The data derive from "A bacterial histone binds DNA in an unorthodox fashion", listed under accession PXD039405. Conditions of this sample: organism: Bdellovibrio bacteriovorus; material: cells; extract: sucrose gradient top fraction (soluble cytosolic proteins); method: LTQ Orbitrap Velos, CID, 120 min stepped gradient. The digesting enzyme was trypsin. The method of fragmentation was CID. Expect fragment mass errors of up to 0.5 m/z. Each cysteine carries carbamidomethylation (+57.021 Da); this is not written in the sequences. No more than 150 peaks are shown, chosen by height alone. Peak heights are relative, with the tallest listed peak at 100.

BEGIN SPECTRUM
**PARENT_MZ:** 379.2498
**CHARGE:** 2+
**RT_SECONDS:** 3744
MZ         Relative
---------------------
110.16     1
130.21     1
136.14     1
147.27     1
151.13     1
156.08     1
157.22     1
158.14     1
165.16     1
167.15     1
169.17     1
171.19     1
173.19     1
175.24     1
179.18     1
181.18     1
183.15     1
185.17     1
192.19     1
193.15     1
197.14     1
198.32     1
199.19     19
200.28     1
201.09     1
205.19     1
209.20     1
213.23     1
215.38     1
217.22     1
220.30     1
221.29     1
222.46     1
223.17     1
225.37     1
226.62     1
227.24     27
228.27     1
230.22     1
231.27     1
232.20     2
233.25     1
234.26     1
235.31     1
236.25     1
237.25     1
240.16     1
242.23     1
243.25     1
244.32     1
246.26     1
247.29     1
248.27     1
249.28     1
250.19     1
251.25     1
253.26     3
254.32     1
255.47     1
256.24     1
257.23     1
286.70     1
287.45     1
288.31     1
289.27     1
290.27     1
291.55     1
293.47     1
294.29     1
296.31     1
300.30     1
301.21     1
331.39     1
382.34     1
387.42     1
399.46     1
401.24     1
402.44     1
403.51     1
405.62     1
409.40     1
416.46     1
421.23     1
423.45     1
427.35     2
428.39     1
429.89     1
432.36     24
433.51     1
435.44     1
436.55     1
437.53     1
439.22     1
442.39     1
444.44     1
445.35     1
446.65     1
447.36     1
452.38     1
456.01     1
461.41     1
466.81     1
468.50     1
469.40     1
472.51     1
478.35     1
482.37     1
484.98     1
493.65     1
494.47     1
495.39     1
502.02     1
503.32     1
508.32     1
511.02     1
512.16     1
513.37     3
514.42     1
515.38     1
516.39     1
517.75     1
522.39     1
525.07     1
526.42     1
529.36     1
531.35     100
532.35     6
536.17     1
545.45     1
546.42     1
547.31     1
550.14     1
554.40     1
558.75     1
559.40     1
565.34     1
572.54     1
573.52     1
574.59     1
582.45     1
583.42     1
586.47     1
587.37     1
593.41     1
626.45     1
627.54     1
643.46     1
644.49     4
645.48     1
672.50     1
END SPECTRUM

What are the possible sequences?
ILVTVGR, very high

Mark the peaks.
  432.36 y4
  531.35 y5 +V
  644.49 y6 +L
  227.24 b2 +IL
  427.35 b4 +VT
  513.37 y5-H2O
  199.19 a2
  428.39 b4+i
  433.51 y4+i
  514.42 y5-H2O+i
  532.35 y5+i
  645.48 y6+i

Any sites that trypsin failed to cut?
No missed cleavages.

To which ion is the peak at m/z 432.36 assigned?
The peak at m/z 432.36 is y4: the last 4 residues (TVGR), charge 1+.

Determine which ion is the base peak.
At m/z 531.35: y5, corresponding to the last 5 residues (VTVGR), charge 1+.